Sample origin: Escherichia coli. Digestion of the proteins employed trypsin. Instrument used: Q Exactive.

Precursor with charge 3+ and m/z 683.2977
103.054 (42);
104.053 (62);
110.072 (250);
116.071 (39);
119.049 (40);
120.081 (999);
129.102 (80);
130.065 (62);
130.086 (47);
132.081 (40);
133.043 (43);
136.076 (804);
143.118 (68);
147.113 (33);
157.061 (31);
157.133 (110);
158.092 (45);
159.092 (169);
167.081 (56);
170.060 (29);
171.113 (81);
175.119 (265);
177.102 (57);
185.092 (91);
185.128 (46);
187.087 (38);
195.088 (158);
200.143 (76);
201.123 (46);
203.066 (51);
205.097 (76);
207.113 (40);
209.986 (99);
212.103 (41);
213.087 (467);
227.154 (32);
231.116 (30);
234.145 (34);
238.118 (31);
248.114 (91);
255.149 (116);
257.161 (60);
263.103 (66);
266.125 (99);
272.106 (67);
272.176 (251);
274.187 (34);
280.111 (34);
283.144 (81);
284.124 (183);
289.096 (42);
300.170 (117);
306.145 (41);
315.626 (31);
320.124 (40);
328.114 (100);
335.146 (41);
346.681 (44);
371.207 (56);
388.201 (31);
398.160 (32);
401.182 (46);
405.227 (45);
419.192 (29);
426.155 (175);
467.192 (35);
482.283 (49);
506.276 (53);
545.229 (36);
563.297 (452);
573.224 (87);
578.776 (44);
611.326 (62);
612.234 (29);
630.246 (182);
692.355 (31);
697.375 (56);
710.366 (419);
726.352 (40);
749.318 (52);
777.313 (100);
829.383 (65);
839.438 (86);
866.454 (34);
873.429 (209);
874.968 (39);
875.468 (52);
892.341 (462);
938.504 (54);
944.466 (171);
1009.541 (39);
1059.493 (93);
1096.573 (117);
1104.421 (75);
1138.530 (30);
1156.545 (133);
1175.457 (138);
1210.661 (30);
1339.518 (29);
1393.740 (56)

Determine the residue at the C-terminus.
Arginine, written R.

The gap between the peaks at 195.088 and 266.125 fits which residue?
The gap amounts to 71.037; the matching residue is alanine (A) at residue mass 71.037.

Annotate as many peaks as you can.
{"y1 +R": 175.12, "y2 +V": 274.19, "y3 +M": 405.23, "y4 +T": 506.28, "y5 +G": 563.30, "y6 +F": 710.37, "y7 +Y": 873.43, "y8 +A": 944.47, "y9 +D": 1059.49, "y10 +P": 1156.55, "y10^2": 578.78, "b2 +HG": 195.09, "b3 +A": 266.13, "b4 +C(cam)": 426.16, "b5 +F": 573.22, "b6 +G": 630.25, "b6^2": 315.63, "b7 +F": 777.31, "b8 +D": 892.34, "b10 +PD": 1104.42, "b11 +A": 1175.46, "y1-17": 158.09, "y2-17": 257.16, "y3-17": 388.20, "y6-18": 692.36, "y6-18^2": 346.68, "y10-18": 1138.53, "b3-18": 248.11, "b6-18": 612.23, "a4": 398.16, "a5": 545.23, "a7": 749.32, "internal FG-28": 177.10, "internal DP-28": 185.09, "internal FG": 205.10, "internal DP": 213.09, "internal MV": 231.12, "internal FD": 263.10, "internal PDA": 284.12, "internal GAC(cam)": 289.10, "internal FGT": 306.15, "internal GFD": 320.12, "internal DPD": 328.11, "internal FGFD": 467.19, "M immonium": 104.05, "H immonium": 110.07, "F immonium": 120.08, "C(cam) immonium": 133.04, "Y immonium": 136.08}

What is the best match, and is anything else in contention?
  HGAC(cam)FGFDPDAYFGTMVR, 99%

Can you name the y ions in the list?
y1, y2, y3, y4, y5, y6, y7, y8, y9 and y10.

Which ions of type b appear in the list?
b2, b3, b4, b5, b6, b7, b8, b10 and b11.

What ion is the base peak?
Peak at m/z 120.081, assigned F immonium: the immonium ion of phenylalanine.

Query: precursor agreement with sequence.
Calculated m/z: 683.2978; error: -0.2 ppm.